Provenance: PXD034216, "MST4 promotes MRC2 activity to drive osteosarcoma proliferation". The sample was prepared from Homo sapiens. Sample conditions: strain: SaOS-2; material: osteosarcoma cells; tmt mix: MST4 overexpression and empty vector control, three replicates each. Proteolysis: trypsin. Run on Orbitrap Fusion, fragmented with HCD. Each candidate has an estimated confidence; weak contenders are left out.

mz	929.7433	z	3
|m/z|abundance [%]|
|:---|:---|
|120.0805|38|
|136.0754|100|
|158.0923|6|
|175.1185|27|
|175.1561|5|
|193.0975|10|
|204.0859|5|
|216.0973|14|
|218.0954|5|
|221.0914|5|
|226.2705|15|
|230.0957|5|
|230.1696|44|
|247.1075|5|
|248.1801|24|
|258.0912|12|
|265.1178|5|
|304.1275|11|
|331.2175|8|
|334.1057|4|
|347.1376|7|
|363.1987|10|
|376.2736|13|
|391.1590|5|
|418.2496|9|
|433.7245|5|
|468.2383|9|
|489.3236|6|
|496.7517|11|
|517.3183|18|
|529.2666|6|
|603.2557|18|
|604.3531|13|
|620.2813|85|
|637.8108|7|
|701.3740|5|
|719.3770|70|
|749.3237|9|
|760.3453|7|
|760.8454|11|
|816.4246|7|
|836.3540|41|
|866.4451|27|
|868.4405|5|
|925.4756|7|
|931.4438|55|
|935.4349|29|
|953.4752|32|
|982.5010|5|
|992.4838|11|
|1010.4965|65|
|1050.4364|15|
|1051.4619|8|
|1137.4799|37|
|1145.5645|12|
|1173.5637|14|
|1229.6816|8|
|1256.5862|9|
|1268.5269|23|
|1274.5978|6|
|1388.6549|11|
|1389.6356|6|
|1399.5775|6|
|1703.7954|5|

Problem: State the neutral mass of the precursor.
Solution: Neutral mass = 3 × (m/z − 1.00728) = 2786.208 Da.

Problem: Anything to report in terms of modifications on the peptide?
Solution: Yes. Modification entry: a TMT 6/10/11-plex tag on the N-terminus and carbamidomethylation on C20.

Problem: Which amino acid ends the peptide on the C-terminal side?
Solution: Arginine, R.

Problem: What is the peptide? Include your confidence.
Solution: (+229.16)-TSVSDFSGYTNMMSDVSEPC(+57.02)STR, probability 99%

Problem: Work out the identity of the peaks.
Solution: 120.0805 imm(F), 136.0754 imm(Y), 158.0923 y1-NH3+, 175.1185 y1+, 193.0975 internal-GY-CO, 216.0973 internal-TN, 221.0914 internal-GY, 230.0957 internal-PC(+57.02)-CO, 230.1696 intact tag, 247.1075 internal-YT-H2O, 258.0912 internal-PC(+57.02), 265.1178 internal-YT, 331.2175 b1+, 334.1057 internal-MSD, 347.1376 internal-TNM, 363.1987 y3+, 418.2496 b2+, 489.3236 a3+, 517.3183 b3+, 603.2557 y5-NH3+, 604.3531 b4+, 620.2813 y5+, 701.3740 b5-H2O+, 719.3770 b5+, 749.3237 y6+, 836.3540 y7+, 866.4451 b6+, 925.4756 a7+, 935.4349 y8+, 953.4752 b7+, 982.5010 a8+, 992.4838 b8-H2O+, 1010.4965 b8+, 1137.4799 y10+, 1145.5645 a9+, 1173.5637 b9+, 1256.5862 b10-H2O+, 1268.5269 y11+, 1274.5978 b10+, 1388.6549 b11+, 1399.5775 y12+

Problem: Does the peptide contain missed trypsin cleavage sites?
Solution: Missed sites: 0.

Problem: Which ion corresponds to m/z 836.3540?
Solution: The identity of the m/z 836.3540 peak is y7+: the last 7 residues (SEPCSTR), charge 1+.

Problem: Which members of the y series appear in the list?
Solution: y1, y3, y5, y6, y7, y8, y10, y11 and y12.